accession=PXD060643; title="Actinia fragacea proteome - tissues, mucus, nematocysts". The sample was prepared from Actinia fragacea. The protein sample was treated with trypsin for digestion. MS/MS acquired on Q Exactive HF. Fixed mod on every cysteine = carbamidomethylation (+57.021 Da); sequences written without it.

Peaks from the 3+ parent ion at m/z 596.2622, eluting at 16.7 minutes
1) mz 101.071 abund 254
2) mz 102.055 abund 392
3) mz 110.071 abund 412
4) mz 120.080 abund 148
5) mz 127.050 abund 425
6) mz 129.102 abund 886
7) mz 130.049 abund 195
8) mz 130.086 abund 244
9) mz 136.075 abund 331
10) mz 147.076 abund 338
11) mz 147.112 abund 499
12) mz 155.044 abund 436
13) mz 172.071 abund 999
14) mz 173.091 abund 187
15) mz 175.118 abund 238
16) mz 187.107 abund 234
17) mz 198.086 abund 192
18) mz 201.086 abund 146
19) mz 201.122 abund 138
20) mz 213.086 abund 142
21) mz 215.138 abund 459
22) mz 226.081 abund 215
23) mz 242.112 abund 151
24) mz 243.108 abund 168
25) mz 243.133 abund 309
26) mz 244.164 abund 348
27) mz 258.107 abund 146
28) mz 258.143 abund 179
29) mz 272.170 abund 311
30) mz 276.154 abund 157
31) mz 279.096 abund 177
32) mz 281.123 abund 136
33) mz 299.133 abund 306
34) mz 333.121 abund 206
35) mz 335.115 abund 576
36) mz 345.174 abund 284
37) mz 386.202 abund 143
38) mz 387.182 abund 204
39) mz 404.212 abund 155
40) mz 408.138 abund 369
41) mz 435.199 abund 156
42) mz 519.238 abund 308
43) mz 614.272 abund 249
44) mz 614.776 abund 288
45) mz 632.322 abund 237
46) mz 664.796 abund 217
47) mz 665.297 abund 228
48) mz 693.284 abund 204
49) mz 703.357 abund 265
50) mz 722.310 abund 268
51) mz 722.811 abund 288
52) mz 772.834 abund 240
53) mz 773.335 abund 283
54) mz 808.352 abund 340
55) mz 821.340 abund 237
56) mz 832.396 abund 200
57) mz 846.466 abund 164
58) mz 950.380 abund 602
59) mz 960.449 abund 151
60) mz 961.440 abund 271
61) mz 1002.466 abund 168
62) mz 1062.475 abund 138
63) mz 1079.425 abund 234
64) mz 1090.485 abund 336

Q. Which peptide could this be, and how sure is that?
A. GNATDTHEEEALDQEK, confident, 99%

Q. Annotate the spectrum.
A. Imm-Q (101.071), Imm-E (102.055), Imm-H (110.071), y1-H2O+ (129.102), y1-NH3+ (130.086), y1+ (147.112), b2-NH3+ (155.044), b2+ (172.071), b3-NH3+ (226.081), b3+ (243.108), y2-H2O+ (258.143), y2+ (276.154), y3-H2O+ (386.202), y3-NH3+ (387.182), y3+ (404.212), y4+ (519.238), y10++ (614.272), y10++ 13C (614.776), y5+ (632.322), y11++ (664.796), y11++ 13C (665.297), y6+ (703.357), y12++ (722.310), y12++ 13C (722.811), y13++ (772.834), y13++ 13C (773.335), y14++ (808.352), y7+ (832.396), y8+ (961.440), y9+ (1090.485)

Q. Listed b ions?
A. b2 and b3.

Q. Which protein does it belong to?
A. Plasminogen activator inhibitor 1 RNA-binding protein-like isoform X1 (LOC116301688, A0A6P8IIE3, Actinia tenebrosa), residues 214 to 229.